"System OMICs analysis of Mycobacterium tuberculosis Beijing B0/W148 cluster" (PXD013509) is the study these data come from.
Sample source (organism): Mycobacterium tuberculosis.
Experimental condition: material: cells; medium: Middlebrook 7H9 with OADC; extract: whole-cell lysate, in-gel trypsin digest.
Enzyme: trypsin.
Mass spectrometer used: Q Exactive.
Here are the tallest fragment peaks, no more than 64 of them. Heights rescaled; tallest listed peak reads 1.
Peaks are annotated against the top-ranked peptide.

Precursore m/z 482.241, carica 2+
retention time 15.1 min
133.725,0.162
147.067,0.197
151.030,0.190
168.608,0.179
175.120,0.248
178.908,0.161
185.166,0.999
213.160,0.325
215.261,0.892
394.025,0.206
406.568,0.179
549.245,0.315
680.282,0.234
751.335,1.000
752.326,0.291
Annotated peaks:
549.245	y4
680.282	y5 +M
751.335	y6 +A
213.160	b2 +VI
185.166	a2
Peptide call: VIAMC[Carbamidomethyl]NQK, probability 0.90
Modified residues: carbamidomethylation on C5 | Formula: C39H70N12O12S2 | Calculated monoisotopic mass: 962.4678 Da | Matched intensity: 52% | Bond coverage: 3 of 7 | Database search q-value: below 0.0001 | Protein match: Uncharacterized protein Rv1708 (Rv1708, P9WLT1) | Position in protein: 66-73 | Organism: Mycobacterium tuberculosis | Residues the ladder does not order: V1-I2, C5-K8